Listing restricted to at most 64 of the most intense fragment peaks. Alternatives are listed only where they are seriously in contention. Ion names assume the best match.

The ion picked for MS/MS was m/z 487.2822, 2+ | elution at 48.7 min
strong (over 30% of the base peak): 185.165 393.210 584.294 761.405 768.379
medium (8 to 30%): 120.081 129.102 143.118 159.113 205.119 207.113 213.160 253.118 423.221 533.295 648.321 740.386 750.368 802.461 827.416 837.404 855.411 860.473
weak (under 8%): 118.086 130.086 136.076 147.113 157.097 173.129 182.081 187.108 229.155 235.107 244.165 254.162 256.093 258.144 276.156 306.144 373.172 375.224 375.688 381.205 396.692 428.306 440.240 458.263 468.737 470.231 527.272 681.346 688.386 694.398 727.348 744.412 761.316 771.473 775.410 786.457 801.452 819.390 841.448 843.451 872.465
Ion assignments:
147.113,y1 +K
276.156,y2 +E
375.224,y3 +V
533.295,y5 +SA
648.321,y6 +D
761.405,y7 +I
381.205,y7++
860.473,y8 +V
213.160,b2 +LV
129.102,y1-H2O
130.086,y1-NH3
258.144,y2-H2O
843.451,y8-NH3
185.165,a2
373.172,int(DSAV)
Shortlist:
- LVIDSAVEK | confident, 99%
PTMs: none; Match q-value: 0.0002; Protein: Arf-GAP with coiled-coil, ANK repeat and PH domain-containing protein 3 (ACAP3, Q96P50); Residues: 225-233

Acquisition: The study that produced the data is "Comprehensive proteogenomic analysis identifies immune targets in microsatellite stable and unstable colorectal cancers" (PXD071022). In terms of species, the sample is from Homo sapiens. Sample details: material: primary tumor tissue (colon); clinical group: colorectal adenocarcinoma; extract: HLA class I peptides (W6/32 immunoprecipitation). There was no protease digestion in this experiment. Spectra were acquired on Orbitrap Ascend.